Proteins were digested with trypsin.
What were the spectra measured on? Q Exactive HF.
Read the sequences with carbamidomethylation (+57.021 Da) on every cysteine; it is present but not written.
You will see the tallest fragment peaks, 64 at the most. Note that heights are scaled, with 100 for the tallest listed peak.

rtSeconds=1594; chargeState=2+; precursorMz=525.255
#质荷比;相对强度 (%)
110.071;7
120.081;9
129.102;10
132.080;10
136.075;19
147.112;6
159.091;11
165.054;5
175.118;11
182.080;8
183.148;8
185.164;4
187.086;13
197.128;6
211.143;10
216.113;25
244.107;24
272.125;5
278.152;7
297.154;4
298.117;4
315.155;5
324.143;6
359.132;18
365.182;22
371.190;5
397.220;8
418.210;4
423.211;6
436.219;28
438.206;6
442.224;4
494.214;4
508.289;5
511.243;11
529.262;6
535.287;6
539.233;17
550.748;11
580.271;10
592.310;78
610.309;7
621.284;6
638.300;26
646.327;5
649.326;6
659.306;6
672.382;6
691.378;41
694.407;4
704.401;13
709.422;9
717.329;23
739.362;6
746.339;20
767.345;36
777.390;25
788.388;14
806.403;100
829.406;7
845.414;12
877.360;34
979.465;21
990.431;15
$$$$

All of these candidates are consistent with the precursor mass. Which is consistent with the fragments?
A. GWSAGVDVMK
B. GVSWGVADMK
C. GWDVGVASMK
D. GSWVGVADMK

Candidate C.

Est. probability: 0.99
Identified fragments: 147.112 y1+, 278.152 y2+, 365.182 y3+, 436.219 y4+, 535.287 y5+, 592.310 y6+, 691.378 y7+, 806.403 y8+, 244.107 b2+, 359.132 b3+, 129.102 y1-H2O+, 418.210 y4-H2O+, 788.388 y8-H2O+, 216.113 a2+, 272.125 int. DVG, 371.190 int. DVGV, 159.091 W immonium